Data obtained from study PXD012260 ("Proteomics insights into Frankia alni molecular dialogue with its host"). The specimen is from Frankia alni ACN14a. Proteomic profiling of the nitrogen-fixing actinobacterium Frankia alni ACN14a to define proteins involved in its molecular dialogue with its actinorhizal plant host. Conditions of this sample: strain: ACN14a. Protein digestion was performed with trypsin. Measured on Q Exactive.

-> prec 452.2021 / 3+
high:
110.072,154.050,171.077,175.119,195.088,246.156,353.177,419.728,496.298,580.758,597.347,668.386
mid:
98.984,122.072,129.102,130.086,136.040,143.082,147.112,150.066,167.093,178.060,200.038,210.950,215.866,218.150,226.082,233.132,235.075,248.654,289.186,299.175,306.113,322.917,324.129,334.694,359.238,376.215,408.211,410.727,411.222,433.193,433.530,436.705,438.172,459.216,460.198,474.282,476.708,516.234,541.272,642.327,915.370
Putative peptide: GHENPDGMRDAR
Estimated confidence: 0.99
Molecular formula: C52H83N21O20S; Error: +0.1 ppm; Bond coverage: 7 of 11; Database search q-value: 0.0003; Protein match: Phosphoserine phosphatase (serB, Q0RS21); Residues: 65-76; Species: Frankia alni; Order taken from the database: P5-D6, G7-D10
Explained peaks:
* 110.072 = H immonium
* 167.093 = a2+
* 175.119 = y1+
* 195.088 = b2+
* 246.156 = y2+
* 324.129 = b3+
* 353.177 = y6++
* 433.193 = y11+++
* 438.172 = b4+
* 459.216 = y8++
* 460.198 = DGMR internal
* 516.234 = y9++
* 580.758 = y10++